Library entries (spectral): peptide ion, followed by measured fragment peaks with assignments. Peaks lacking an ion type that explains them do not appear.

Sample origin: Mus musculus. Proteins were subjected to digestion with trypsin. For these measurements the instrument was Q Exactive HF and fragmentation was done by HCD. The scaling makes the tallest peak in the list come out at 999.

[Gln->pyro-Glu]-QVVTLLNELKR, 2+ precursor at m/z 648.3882
158.092 54 y1-17
173.129 547 VT-28 internal
175.119 603 y1
183.113 324 a2
187.144 345 TL-28 internal
197.129 98 TL-18 internal
199.181 140 LL-28 internal
200.139 54 LN-28 internal
201.124 353 VT internal
215.139 233 TL internal
227.175 66 LL internal
228.134 70 LN internal
282.181 114 a3
303.214 100 y2
310.177 247 b3
357.177 50 LNE internal
383.229 56 a4
386.738 136 y6^2+
393.213 892 b4-18
411.224 604 b4
416.298 166 y3
443.281 159 y7^2+
493.803 278 y8^2+
506.298 243 b5-18
524.312 71 b5
543.338 78 y9^2+
545.341 135 y4
642.360 106 y5-17
659.384 682 y5
755.439 123 y6-17
772.468 999 y6
885.551 389 y7
969.577 49 y8-17
986.600 444 y8
Match confidence: 0.99

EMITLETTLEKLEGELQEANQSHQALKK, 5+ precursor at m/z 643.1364
129.103 999 y1-18
130.086 334 y1-17
147.113 299 y1
233.096 423 a2
242.150 187 y6^3+
243.082 156 b2-18
261.091 324 b2
275.209 217 y2
326.171 114 TLE-18 internal
344.181 177 TLE internal
356.163 136 b3-18
374.175 100 b3
445.229 114 TLET internal
457.211 416 b4-18
459.328 121 y4
527.296 174 y9^2+
562.812 318 y10^2+
587.384 107 y5
618.331 161 y11-18^2+
627.335 538 y11^2+
682.357 127 y12-18^2+
682.850 418 y12-17^2+
691.366 168 y12^2+
691.865 223 y12^2+ 13C
811.485 158 y7
832.437 176 y22^3+
905.454 95 y16^2+
961.997 114 y17^2+
1053.580 94 y9
Match confidence: 0.99

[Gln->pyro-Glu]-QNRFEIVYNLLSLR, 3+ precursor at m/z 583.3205
120.081 885 imm F
136.076 999 imm Y
173.128 112 LS-28 internal
175.119 147 y1
199.181 53 LL-28 internal
201.124 160 LS internal
213.160 53 IV internal
227.175 52 LL internal
278.113 94 YN internal
375.234 149 y3
488.319 290 y4
601.401 125 y5
658.295 405 b5
715.453 218 y6
743.383 85 a6
771.378 329 b6
842.447 86 a7
861.483 71 y7-17
870.448 252 b7
878.510 178 y7
1147.553 68 b9
Match confidence: 0.99

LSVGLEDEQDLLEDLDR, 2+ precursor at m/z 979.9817
129.102 488 VG-28 internal
143.118 456 GL-28 internal
157.097 103 VG internal
158.092 114 y1-17
159.112 107 SV-28 internal
169.097 110 SV-18 internal
171.113 262 GL internal
173.128 242 a2
175.119 999 y1
183.113 181 b2-18
187.108 140 SV internal
201.124 431 b2
226.119 219 SVG-18 internal
229.117 123 DL internal
243.134 140 LE internal
244.129 273 SVG internal
270.182 195 VGL internal
282.181 204 b3-18
290.146 162 y2
300.155 179 GLE internal
329.219 174 a4
339.203 133 b4-18
357.216 348 b4
358.163 111 LED internal
403.232 376 y3
415.180 118 GLED internal
518.259 454 y4
647.298 388 y5
760.384 473 y6
873.469 443 y7
988.499 309 y8
1116.555 222 y9
1245.604 144 y10
1360.624 391 y11
1489.664 360 y12
1659.761 138 y14
Match confidence: 0.99